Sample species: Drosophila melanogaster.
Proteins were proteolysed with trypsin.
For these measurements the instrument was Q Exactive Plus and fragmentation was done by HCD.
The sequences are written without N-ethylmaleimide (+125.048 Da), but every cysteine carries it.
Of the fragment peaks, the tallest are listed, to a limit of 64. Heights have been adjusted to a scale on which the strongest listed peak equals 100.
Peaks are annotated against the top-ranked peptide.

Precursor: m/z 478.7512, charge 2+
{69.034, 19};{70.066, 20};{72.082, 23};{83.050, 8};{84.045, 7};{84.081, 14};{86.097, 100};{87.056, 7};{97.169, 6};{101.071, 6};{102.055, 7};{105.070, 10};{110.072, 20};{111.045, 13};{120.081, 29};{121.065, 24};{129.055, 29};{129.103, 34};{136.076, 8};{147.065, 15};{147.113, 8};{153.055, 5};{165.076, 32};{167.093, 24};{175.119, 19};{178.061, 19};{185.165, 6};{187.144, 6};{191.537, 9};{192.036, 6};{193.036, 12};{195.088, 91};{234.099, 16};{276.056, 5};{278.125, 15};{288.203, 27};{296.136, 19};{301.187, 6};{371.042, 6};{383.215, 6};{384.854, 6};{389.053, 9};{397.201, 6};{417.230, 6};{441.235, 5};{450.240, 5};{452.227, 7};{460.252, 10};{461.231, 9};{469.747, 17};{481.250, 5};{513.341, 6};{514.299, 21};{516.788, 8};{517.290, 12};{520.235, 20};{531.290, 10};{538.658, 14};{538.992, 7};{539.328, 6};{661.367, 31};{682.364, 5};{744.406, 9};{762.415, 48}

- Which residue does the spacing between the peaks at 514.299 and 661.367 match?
  Gap: 147.068 | Match: phenylalanine (F) | Residue mass: 147.068

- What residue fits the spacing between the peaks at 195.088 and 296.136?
  It works out to 101.048, which fits threonine (T) (residue mass 101.048).

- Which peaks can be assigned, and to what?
  y1 +R	175.119
y2 +L	288.203
y4 +PE	514.299
y5 +F	661.367
y6 +T	762.415
y7++ +H	450.240
b2 +GH	195.088
b3 +T	296.136
y6-H2O	744.406
y7-H2O++	441.235
b3-H2O	278.125
a2	167.093
precursor-H2O++	469.747
P immonium	70.066
E-H2O immonium	84.045
L/I immonium	86.097
E immonium	102.055
H immonium	110.072
F immonium	120.081

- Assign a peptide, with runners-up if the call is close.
    GHTFPELR - high

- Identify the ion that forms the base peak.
  The ion observed at m/z 86.097 is L/I immonium. It represents the immonium ion of leucine or isoleucine.

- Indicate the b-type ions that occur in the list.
  b2 and b3.

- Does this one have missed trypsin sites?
  No missed sites.